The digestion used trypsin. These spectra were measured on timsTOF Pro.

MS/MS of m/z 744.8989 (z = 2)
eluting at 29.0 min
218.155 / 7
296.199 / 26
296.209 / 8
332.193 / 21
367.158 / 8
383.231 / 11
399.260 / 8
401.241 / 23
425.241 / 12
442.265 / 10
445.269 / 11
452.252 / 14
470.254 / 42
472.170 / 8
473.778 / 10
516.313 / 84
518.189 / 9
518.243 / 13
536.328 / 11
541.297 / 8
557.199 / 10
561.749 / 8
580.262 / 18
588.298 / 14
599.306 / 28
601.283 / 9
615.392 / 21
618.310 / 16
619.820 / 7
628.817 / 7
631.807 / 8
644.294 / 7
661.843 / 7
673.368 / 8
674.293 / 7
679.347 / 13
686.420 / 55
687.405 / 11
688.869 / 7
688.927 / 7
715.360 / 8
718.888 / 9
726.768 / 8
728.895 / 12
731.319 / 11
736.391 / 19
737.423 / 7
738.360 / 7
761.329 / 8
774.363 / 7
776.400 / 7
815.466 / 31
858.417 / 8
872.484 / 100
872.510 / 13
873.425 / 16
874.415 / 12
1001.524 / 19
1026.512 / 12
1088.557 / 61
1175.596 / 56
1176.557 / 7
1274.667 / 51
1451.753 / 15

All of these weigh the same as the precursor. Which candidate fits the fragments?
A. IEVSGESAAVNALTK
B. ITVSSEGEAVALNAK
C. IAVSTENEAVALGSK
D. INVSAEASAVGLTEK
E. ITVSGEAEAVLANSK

B (ITVSSEGEAVALNAK). Counting the matched b and y ions gives 0 for A, 14 for B, 1 for C, 0 for D and 6 for E.

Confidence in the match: confident
Fragment ions:
872.484 → y9
516.313 → y5
1088.557 → y11
1175.596 → y12
686.420 → y7
1274.667 → y13
470.254 → b5-H2O
815.466 → y8
599.306 → b6-H2O
296.199 → b3-H2O
401.241 → b4
615.392 → y6
332.193 → y3
736.391 → precursor-NH3 2+
1001.524 → y10
588.298 → y12 2+
679.347 → y14-H2O 2+
1026.512 → b11-H2O
874.415 → b9
383.231 → b4-H2O
445.269 → y4
628.817 → y13-H2O 2+